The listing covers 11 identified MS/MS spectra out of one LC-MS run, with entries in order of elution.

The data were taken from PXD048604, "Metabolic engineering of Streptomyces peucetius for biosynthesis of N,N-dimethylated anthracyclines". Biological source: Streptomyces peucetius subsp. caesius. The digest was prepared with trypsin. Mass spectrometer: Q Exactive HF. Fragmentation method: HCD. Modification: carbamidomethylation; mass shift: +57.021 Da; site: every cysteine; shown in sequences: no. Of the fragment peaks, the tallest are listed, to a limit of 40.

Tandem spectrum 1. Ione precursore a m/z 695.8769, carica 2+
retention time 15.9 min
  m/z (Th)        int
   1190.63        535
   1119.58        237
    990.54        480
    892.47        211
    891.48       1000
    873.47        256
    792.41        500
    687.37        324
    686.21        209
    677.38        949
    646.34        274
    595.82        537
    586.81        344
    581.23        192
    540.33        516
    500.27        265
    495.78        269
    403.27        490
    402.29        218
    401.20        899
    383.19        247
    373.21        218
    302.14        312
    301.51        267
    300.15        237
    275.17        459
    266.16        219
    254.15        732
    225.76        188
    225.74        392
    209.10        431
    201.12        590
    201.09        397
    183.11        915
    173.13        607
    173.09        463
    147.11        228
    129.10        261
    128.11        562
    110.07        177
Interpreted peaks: 147.11 = y1 +K; 275.17 = y3 +GA; 403.27 = y4 +K; 540.33 = y5 +H; 677.38 = y6 +H; 792.41 = y7 +D; 891.48 = y8 +V; 990.54 = y9 +V; 495.78 = y9^2; 1119.58 = y10 +E; 1190.63 = y11 +A; 595.82 = y11^2; 646.34 = y12^2 +T; 201.12 = b2 +VT; 401.20 = b4 +AE; 500.27 = b5 +V; 129.10 = y1-H2O; 873.47 = y8-H2O; 586.81 = y11-H2O^2; 183.11 = b2-H2O; 254.15 = b3-H2O; 383.19 = b4-H2O; 173.13 = a2; 373.21 = a4; 687.37 = parent-NH3^2; 173.09 = int(TA); 201.09 = int(AE); 266.16 = int(HK); 300.15 = int(AEV); 302.14 = int(TAE); 110.07 = imm(H)
Assignment: VTAEVVDHHKGAK - very high, 99%

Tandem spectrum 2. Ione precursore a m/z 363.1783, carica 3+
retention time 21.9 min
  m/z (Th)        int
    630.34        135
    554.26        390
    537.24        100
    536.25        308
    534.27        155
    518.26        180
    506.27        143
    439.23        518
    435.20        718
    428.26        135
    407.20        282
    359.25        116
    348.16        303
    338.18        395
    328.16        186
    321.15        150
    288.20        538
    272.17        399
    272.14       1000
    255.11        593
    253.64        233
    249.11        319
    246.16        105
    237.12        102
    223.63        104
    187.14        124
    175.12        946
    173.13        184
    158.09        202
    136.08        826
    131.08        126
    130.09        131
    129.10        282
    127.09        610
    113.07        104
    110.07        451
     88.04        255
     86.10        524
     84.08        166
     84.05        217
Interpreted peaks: 175.12 = y1 +R; 338.18 = y2 +Y; 439.23 = y3 +T; 554.26 = y4 +D; 272.14 = b2 +DR; 435.20 = b3 +Y; 534.27 = b4 +V; 158.09 = y1-NH3; 321.15 = y2-NH3; 536.25 = y4-H2O; 255.11 = b2-NH3; 88.04 = a1; 407.20 = a3; 506.27 = a4; 136.08 = imm(Y)
Assignment: DRYVDTYR - very high, 99%

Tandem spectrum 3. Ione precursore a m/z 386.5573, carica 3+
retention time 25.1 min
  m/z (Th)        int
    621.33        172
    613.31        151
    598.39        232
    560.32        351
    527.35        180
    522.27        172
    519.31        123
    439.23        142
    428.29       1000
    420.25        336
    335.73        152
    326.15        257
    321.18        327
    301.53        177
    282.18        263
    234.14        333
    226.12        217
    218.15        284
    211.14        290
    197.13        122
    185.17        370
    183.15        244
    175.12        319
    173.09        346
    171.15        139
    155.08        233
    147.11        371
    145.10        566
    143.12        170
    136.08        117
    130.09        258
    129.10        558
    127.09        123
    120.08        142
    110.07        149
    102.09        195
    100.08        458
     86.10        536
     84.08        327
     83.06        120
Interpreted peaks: 147.11 = y1 +K; 234.14 = y2 +S; 321.18 = y3 +S; 420.25 = y4 +V; 519.31 = y5 +V; 326.15 = b3 +TSH; 439.23 = b4 +I; 129.10 = y1-H2O; 130.09 = y1-NH3; 522.27 = b5-H2O; 621.33 = b6-H2O; 84.08 = imm(K-NH3); 86.10 = imm(L/I); 110.07 = imm(H)
Assignment: TSHITVVVSSK - very high, 99%

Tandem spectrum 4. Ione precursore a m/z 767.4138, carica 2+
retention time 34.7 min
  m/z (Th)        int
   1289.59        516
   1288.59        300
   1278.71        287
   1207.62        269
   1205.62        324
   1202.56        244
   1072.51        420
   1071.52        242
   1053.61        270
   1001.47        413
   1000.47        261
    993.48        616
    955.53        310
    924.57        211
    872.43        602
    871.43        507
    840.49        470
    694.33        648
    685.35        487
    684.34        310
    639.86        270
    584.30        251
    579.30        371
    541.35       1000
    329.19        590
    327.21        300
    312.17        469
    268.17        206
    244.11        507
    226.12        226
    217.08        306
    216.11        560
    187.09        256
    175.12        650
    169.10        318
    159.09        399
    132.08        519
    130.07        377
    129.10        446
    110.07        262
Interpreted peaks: 175.12 = y1 +R; 329.19 = y3 +PG; 541.35 = y5 +VI; 840.49 = y8 +LAD; 955.53 = y9 +D; 1207.62 = y11 +HD; 327.21 = b3 +VAR; 579.30 = b5 +HD; 694.33 = b6 +D; 993.48 = b9 +LAD; 1205.62 = b11 +VI; 312.17 = y3-NH3; 268.17 = int(IPG); 110.07 = imm(H)
Assignment: VARHDDLADVIPGR - high, 90%

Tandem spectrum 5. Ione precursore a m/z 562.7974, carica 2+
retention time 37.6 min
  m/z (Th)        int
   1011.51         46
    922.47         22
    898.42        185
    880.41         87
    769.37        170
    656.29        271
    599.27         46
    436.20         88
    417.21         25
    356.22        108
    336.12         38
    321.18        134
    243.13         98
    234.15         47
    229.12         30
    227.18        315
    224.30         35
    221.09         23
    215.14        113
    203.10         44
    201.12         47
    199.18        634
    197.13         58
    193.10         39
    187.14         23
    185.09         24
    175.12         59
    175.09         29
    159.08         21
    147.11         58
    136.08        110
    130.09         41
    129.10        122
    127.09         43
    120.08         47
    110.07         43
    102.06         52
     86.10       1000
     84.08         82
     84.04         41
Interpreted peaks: 147.11 = y1 +K; 234.15 = y2 +S; 321.18 = y3 +S; 436.20 = y4 +D; 599.27 = y5 +Y; 656.29 = y6 +G; 769.37 = y7 +I; 898.42 = y8 +E; 1011.51 = y9 +L; 227.18 = b2 +IL; 356.22 = b3 +E; 129.10 = y1-H2O; 130.09 = y1-NH3; 880.41 = y8-H2O; 199.18 = a2; 193.10 = int(GY-CO); 215.14 = int(LE-CO); 221.09 = int(GY); 243.13 = int(LE); 336.12 = int(GYD); 84.04 = imm(E-H2O); 84.08 = imm(K-NH3); 86.10 = imm(L/I); 102.06 = imm(E); 136.08 = imm(Y)
Assignment: ILEIGYDSSK - very high, 99%

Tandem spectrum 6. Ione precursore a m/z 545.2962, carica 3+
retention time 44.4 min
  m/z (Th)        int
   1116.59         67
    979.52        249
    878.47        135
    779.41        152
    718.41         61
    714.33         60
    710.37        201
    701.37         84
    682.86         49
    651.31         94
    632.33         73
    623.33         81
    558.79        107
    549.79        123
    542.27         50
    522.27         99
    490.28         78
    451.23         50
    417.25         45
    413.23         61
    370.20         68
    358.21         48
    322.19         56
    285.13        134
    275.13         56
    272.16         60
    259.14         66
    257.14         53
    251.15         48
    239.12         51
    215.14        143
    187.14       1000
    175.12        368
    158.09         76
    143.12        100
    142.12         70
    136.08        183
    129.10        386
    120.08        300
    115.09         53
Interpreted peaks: 175.12 = y1 +R; 451.23 = y3 +FE; 522.27 = y4 +A; 651.31 = y5 +E; 779.41 = y6 +K; 878.47 = y7 +V; 979.52 = y8 +T; 1116.59 = y9 +H; 558.79 = y9^2; 632.33 = y10^2 +F; 710.37 = y12^2 +GV; 215.14 = b2 +TL; 272.16 = b3 +G; 158.09 = y1-NH3; 549.79 = y9-H2O^2; 623.33 = y10-H2O^2; 701.37 = y12-H2O^2; 187.14 = a2; 239.12 = int(HT); 257.14 = int(FH-CO); 285.13 = int(FH); 417.25 = int(LGVF); 120.08 = imm(F)
Assignment: TLGVFHTVKEAFER - very high, 99%

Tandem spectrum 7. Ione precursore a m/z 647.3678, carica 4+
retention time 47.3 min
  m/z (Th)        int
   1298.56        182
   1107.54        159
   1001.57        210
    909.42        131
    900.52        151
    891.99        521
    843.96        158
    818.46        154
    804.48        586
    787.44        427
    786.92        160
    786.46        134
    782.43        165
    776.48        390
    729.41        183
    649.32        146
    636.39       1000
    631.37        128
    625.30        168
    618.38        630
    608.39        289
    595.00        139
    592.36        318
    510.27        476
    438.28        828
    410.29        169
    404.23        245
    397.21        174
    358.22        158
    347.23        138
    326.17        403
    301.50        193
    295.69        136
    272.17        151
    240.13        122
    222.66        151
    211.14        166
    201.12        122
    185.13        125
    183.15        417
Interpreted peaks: 347.23 = y3 +TVK; 631.37 = y5 +FH; 787.44 = y7 +GV; 900.52 = y8 +L; 1001.57 = y9 +T; 729.41 = y14^2; 786.92 = y15^2 +D; 891.99 = y17^2 +PL; 595.00 = y17^3; 438.28 = b4; 636.39 = b6 +PT; 804.48 = b8 +PA; 843.96 = b17^2; 618.38 = b6-H2O; 358.22 = b7-H2O^2; 786.46 = b8-H2O; 410.29 = a4; 608.39 = a6; 776.48 = a8; 183.15 = int(PL-CO); 185.13 = int(LA); 201.12 = int(TV); 211.14 = int(PL); 326.17 = int(PLD); 397.21 = int(APLD)
Assignment: RPLAPTPAPLDAAGEKTLGVFHTVK - high, 90%

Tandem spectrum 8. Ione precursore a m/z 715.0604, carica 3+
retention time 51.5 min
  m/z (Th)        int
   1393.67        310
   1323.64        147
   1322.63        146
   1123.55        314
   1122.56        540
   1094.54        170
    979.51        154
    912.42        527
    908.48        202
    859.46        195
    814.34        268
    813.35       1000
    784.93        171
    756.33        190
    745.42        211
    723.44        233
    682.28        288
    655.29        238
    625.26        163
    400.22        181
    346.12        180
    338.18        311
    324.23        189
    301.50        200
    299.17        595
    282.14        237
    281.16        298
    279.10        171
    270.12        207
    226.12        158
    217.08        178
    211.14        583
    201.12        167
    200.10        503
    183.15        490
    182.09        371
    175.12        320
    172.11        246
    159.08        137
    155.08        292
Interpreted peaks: 175.12 = y1 +R; 338.18 = y2 +Y; 655.29 = y5 +GME; 756.33 = y6 +T; 813.35 = y7 +G; 912.42 = y8 +V; 1122.56 = y10 +PL; 1322.63 = y12 +EA; 1393.67 = y13 +A; 200.10 = b2 +QA; 299.17 = b3 +V; 182.09 = b2-H2O; 281.16 = b3-H2O; 282.14 = b3-NH3; 172.11 = a2; 159.08 = int(GT); 183.15 = int(PL-CO); 211.14 = int(PL); 324.23 = int(PLI); 400.22 = int(KAEA); 1323.64 = y12 M+1
Assignment: QAVPLIKAEAPLVGTGMEYR - very high, 99%

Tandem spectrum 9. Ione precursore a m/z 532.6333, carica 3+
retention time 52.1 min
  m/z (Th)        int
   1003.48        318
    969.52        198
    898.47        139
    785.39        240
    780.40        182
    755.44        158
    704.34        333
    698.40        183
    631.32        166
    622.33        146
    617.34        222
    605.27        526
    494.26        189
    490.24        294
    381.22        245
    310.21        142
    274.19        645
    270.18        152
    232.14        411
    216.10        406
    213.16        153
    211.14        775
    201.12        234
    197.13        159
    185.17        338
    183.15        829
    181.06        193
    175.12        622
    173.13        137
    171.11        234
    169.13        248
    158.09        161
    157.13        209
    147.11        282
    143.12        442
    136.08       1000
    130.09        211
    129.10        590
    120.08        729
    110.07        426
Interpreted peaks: 147.11 = y1 +K; 494.26 = y4 +AFE; 631.32 = y5 +H; 1003.48 = y9; 211.14 = b2 +LP; 129.10 = y1-H2O; 130.09 = y1-NH3; 183.15 = a2; 270.18 = int(LVG); 310.21 = int(PLV); 110.07 = imm(H); 120.08 = imm(F)
Assignment: LPLVGIGTDVHAFEK - high, 90%

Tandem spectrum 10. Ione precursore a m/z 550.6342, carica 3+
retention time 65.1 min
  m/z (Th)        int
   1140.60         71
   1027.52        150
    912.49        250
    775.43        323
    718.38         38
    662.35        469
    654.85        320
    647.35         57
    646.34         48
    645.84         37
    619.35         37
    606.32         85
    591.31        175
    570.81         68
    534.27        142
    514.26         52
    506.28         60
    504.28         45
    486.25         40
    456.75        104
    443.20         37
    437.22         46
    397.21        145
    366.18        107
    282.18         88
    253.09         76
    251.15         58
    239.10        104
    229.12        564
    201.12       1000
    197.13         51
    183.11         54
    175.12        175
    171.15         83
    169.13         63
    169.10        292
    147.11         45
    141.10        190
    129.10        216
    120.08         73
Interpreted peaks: 175.12 = y1 +R; 504.28 = y4 +SLE; 591.31 = y5 +S; 662.35 = y6 +A; 775.43 = y7 +L; 912.49 = y8 +H; 456.75 = y8^2; 1027.52 = y9 +D; 514.26 = y9^2; 1140.60 = y10 +L; 570.81 = y10^2; 606.32 = y11^2 +A; 654.85 = y12^2 +P; 229.12 = b2 +DL; 645.84 = y12-H2O^2; 201.12 = a2; 141.10 = int(PA-CO); 169.10 = int(PA); 251.15 = int(HL); 253.09 = int(DH); 282.18 = int(IPA); 366.18 = int(LDH); 397.21 = int(PALD); 534.27 = int(PALDH); 647.35 = int(PALDHL); 646.34 = y12-H2O^2 M+1
Assignment: DLIPALDHLASSLER - very high, 99%

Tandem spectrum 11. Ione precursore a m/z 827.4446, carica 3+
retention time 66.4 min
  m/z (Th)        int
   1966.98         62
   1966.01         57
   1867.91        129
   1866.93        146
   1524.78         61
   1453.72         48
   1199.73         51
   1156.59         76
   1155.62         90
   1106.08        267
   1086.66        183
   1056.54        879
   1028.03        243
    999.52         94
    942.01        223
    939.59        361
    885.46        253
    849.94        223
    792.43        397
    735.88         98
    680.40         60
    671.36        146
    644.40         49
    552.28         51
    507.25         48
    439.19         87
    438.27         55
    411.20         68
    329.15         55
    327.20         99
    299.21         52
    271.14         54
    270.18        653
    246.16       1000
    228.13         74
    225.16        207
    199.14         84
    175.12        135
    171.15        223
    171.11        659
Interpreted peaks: 175.12 = y1 +R; 246.16 = y2 +A; 671.36 = y14^2; 735.88 = y15^2 +E; 792.43 = y16^2 +L; 849.94 = y17^2 +D; 885.46 = y18^2 +A; 942.01 = y19^2 +L; 999.52 = y20^2 +D; 1028.03 = y21^2 +G; 1056.54 = y22^2 +G; 1106.08 = y23^2 +V; 1155.62 = y24^2 +V; 171.11 = b2 +AV; 270.18 = b3 +V; 171.15 = int(VV-CO); 199.14 = int(VV); 327.20 = int(AALA); 329.15 = int(VGGD)
Assignment: AVVVGGDLADLEAGLAALAAGREDAR - very high, 99%
Another precursor seems to contribute: VGNANLFPVVAALELK (2+), giving 271.14 = b3; 644.40 = y6; 939.59 = y9; 1086.66 = y10